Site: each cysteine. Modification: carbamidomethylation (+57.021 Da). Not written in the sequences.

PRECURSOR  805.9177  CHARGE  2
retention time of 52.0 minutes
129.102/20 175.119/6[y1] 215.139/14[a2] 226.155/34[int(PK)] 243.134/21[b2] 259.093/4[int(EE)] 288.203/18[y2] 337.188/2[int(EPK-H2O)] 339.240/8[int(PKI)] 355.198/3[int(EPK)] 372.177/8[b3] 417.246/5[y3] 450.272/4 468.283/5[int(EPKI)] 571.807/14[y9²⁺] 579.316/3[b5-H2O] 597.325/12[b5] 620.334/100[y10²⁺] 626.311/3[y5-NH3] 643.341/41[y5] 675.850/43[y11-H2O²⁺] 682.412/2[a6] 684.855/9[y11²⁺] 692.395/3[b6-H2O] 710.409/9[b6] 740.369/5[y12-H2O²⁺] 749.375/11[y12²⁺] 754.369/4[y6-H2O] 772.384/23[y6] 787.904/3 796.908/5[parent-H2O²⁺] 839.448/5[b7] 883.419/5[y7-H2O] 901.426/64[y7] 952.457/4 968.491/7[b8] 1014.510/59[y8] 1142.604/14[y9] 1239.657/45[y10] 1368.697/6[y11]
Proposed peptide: IEEPKIEEPEEIR (confidence 99%)
PTMs: none
Chemical formula: C70H115N17O26
Theoretical neutral mass: 1609.8199 Da
Precursor error: +0.6 ppm
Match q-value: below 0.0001
Observed mass: 1609.821 Da
Order not fixed by the main ion series: P9-E10

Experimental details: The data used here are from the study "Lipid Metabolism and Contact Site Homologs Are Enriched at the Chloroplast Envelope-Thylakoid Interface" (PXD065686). Taxonomy: Lathyrus oleraceus. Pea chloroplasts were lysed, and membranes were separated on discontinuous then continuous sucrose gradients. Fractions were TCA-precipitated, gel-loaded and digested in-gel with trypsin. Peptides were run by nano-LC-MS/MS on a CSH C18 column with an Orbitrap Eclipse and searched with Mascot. Proteins were proteolysed with trypsin. Measured on Orbitrap Eclipse.